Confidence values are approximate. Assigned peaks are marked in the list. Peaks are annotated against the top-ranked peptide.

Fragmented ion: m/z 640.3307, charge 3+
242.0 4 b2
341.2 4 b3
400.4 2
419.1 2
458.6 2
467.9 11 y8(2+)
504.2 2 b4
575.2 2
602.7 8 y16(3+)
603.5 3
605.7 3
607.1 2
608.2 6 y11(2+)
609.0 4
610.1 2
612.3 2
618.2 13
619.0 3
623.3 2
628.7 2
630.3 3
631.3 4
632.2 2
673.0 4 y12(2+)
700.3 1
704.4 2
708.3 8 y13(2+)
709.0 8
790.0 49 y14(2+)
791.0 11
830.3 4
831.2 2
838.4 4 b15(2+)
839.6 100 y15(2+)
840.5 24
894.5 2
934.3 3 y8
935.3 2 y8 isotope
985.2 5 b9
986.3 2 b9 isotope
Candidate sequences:
1. LKVYAEGSHPHEAQQPK (confident, 99%)
Modifications: none
Elemental formula: C85H131N25O26
Intensity explained: 67%
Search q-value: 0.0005
Protein match: Large ribosomal subunit protein uL13 (rplM, B2UFK1)
Location: 122-138
Neutral mass: 1917.970 Da
Order not shown by the fragments: G7-H9, P10-Q15, P16-K17

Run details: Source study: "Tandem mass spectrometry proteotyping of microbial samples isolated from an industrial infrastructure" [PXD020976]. Proteins were subjected to digestion with trypsin. MS instrument: LTQ Orbitrap. Fragments were measured at unit resolution, so match them within 0.5 m/z.